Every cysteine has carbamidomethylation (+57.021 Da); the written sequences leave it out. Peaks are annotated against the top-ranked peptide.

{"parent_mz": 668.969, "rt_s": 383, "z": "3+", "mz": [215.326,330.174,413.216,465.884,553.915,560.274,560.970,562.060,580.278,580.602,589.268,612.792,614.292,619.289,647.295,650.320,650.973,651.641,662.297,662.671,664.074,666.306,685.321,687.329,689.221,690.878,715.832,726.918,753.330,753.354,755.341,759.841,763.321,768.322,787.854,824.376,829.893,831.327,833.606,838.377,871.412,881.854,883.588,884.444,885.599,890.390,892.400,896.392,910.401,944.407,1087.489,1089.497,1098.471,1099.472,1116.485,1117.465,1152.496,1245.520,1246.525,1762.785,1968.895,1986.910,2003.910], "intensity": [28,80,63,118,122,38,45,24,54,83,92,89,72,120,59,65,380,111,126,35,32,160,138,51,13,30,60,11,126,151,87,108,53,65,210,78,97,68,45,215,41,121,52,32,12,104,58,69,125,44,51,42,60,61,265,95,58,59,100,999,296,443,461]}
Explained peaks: 666.306 = y6, 753.330 = y7 +S, 890.390 = y8 +H, 1116.485 = y10 +PE, 1245.520 = y11 +E, 687.329 = y12++ +K, 715.832 = y13++ +G, 787.854 = y15++ +GS, 838.377 = y16++ +T, 1762.785 = y17 +S, 1098.471 = y10-H2O, 1099.472 = y10-NH3, 871.412 = b9-H2O, 755.341 = b15-H2O++, 330.174 = internal GSGK
Top candidate: ELSTGSGKEPEHSSTESSR
Certainty: 99%
Modifications: none
Chemical formula: C79H129N25O36
Calculated mass: 2003.9032 Da
Share of listed intensity explained: 36%
Source protein: NFX-like protein (1700019M22Rik, Q9DA62)
Organism: Mus musculus
Observed mass: 2003.885 Da
Order not shown by the fragments: E1-L2, G5-S6, P10-E11, S14-R19

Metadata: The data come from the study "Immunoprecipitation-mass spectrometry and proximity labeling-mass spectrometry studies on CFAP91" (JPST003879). The sample is from Mus musculus. Experimental condition: method: nanoLC-MS/MS, timsTOF Pro. Digest: trypsin.